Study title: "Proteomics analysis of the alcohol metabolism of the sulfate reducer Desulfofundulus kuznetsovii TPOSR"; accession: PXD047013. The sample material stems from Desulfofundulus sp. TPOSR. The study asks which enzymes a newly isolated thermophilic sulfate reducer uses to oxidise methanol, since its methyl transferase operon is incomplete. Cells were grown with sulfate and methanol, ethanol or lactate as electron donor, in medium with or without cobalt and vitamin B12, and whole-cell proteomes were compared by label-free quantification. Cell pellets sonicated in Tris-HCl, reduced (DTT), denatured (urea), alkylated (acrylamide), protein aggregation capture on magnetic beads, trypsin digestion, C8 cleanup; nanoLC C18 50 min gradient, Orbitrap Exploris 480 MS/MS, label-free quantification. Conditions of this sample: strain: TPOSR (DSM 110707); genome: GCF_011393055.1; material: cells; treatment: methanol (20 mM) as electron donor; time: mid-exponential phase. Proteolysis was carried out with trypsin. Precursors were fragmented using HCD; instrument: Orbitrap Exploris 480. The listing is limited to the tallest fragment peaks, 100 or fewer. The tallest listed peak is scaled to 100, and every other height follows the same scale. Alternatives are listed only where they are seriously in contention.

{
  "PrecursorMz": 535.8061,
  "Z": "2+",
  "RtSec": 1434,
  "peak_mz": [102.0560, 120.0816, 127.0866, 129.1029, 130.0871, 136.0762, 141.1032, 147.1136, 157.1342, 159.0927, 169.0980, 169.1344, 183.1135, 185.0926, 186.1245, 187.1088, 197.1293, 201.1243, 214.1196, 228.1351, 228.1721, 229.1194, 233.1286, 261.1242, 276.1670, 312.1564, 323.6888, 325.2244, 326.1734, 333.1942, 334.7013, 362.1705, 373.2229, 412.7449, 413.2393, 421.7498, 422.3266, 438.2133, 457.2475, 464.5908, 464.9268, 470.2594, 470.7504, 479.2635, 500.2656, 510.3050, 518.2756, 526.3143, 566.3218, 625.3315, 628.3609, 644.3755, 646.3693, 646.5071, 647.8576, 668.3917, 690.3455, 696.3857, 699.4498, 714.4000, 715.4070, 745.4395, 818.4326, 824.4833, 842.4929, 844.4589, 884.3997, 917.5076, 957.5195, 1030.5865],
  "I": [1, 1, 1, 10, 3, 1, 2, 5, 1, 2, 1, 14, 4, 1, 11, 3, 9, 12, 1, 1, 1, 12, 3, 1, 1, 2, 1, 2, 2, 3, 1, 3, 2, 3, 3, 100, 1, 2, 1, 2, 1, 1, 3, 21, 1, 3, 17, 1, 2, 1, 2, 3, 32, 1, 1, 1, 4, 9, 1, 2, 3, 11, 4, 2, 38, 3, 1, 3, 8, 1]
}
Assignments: y_1-18 = 129.10, y_1-17 = 130.09, y_1 = 147.11, W immonium = 159.09, PV-28 internal = 169.13, KG internal = 186.12, PV internal = 197.13, a_2 = 201.12, VK internal = 228.17, b_2 = 229.12, DPV internal = 312.16, y_5(2+) = 323.69, PVK internal = 325.22, b_3 = 326.17, y_2 = 333.19, y_6(2+) = 373.22, y_7-17(2+) = 413.24, y_7(2+) = 421.75, y_8-18(2+) = 470.26, y_8-17(2+) = 470.75, y_8(2+) = 479.26, y_4-18 = 500.27, PVKGQ internal = 510.31, y_4 = 518.28, y_5 = 646.37, PVKGQW internal = 696.39, y_6 = 745.44, y_7 = 842.49, y_8 = 957.52
Candidate: IDPVKGQWK
Certainty: near certain
Modifications: none
Formula: C50H79N13O13
Precursor mass error: +5.2 ppm
Matched intensity: 81%
Bond coverage: 7 of 8